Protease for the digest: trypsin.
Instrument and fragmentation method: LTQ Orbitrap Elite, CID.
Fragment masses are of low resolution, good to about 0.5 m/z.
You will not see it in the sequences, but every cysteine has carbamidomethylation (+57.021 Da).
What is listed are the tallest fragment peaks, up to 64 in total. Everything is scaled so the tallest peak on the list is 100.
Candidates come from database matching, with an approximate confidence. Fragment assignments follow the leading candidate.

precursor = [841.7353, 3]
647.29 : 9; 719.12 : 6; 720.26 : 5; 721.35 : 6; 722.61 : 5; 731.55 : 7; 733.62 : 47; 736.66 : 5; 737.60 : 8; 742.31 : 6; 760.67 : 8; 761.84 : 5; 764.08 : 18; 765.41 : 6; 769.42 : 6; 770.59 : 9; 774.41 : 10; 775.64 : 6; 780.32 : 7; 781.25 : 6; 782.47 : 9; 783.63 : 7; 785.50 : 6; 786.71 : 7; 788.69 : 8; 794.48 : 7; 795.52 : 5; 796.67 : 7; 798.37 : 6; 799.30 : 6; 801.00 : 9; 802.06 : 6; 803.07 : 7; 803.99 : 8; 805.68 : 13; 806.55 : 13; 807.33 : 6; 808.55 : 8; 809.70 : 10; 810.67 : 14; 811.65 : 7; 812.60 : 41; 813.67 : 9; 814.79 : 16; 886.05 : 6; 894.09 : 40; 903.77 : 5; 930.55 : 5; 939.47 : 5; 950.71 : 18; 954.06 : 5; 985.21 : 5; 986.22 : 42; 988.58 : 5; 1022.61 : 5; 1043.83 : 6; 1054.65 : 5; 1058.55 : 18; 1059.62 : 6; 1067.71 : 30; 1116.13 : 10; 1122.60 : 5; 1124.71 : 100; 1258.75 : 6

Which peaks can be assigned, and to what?
ion	m/z
y9	1058.55
y11	1258.75
y13^2	764.08
y14^2	812.60
y15^2	894.09
y16^2	950.71
y17^2	986.22
y18^2	1067.71
y19^2	1124.71
b6	737.60
b12^2	733.62
y9 M+1	1059.62

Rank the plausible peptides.
FQNYALYPHMTVFDNM(ox)AFGLK
Estimated confidence: 95%

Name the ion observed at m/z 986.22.
For m/z 986.22, the assignment is y17^2: the last 17 residues (ALYPHMTVFDNMAFGLK), charge 2+.

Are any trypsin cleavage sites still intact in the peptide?
The peptide contains none.

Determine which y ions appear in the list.
y9, y11, y13, y14, y15, y16, y17, y18 and y19.